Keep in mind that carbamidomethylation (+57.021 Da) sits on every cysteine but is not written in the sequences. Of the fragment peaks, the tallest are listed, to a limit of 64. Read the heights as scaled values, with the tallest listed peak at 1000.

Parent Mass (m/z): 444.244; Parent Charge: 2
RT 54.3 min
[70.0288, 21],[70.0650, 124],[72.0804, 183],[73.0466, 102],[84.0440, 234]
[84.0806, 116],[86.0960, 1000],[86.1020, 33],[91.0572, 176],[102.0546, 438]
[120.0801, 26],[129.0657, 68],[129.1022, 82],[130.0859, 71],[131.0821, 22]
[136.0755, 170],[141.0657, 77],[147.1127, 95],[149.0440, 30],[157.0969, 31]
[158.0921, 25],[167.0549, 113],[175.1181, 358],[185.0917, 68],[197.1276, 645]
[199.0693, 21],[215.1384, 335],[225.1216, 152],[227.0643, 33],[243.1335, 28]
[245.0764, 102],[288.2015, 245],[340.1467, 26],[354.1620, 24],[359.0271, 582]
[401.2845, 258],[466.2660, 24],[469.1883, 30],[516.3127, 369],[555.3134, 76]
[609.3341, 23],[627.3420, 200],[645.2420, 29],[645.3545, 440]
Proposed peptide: ELEDLLR (0.99)
Chemical formula: C38H66N10O14
Theoretical neutral mass: 886.4760 Da
Intensity explained: 58%
Order taken from the database: E1-L2
Peak labels:
- immonium L/I, 86.0960
- y5, 645.3545
- a1, 102.0546
- y4, 516.3127
- y1, 175.1181
- a2, 215.1384
- y3, 401.2845
- y2, 288.2015
- immonium E-H2O, 84.0440
- y5-H2O, 627.3420
- b2-H2O, 225.1216
- ED internal, 245.0764
- ED-H2O internal, 227.0643
- b4-H2O, 469.1883
- b2, 243.1335
- y1-NH3, 158.0921
- b3-H2O, 354.1620

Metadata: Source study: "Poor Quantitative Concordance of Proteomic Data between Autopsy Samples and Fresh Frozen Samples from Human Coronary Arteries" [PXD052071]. The sample material stems from Homo sapiens. Experimental condition: material: left anterior descending coronary artery, proximal segment. Digestion of the proteins employed trypsin. The spectra come from Q Exactive HF, and fragmentation was by HCD.